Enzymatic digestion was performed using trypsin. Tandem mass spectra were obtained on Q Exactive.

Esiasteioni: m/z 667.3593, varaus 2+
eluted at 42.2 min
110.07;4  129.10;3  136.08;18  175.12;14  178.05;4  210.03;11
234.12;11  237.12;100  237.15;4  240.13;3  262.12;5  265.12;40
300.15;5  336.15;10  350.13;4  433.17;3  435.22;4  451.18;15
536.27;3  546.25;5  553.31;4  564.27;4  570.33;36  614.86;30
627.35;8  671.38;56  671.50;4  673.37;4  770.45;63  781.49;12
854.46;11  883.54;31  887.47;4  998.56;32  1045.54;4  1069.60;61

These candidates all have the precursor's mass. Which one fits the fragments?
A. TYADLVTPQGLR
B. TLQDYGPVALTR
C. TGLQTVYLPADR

A, TYADLVTPQGLR.

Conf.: 99%
Peak identities: 136.08 -> immonium Y; 175.12 -> y1; 237.12 -> a2; 265.12 -> b2; 300.15 -> ADL internal; 336.15 -> b3; 350.13 -> YAD internal; 433.17 -> b4-H2O; 451.18 -> b4; 536.27 -> a5; 546.25 -> b5-H2O; 553.31 -> y5-NH3; 564.27 -> b5; 570.33 -> y5; 671.38 -> y6; 770.45 -> y7; 883.54 -> y8; 998.56 -> y9; 1069.60 -> y10